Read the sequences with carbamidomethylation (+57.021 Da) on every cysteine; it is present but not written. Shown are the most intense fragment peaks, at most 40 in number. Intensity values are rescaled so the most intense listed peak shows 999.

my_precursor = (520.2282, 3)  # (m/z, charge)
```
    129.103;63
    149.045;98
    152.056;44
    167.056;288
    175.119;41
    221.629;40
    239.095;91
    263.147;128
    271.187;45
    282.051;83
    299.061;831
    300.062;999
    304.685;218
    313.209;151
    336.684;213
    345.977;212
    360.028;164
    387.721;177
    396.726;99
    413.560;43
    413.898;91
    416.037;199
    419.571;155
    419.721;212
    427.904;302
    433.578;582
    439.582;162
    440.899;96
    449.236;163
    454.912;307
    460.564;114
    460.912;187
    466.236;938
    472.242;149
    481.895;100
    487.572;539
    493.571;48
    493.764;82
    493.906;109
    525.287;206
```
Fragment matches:
ion	m/z
y1	175.119
y5++	336.684
b2	313.209
b3++	221.629
y5-CH4SO++	304.685
y7-H3PO4++	419.721
b4-H3PO4	525.287
b4-H3PO4++	263.147
precursor-H3PO4+++	487.572
Sequence: RRET(ph)PS(ph)PRPM(ox)R, 0.99
Mods: phosphorylation on T4, phosphorylation on S6 and oxidation on M10
Formula: C56H101N23O23P2S
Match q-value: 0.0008
Protein: Serine/arginine repetitive matrix protein 2 (SRRM2, Q9UQ35)
Residues: 2735-2745
Measured neutral mass: 1557.663 Da

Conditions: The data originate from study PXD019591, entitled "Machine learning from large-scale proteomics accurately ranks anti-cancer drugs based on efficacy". The sample is from Homo sapiens. Sample details: material: cancer cell line. Digestion enzyme: trypsin. Spectrometer: Q Exactive Plus.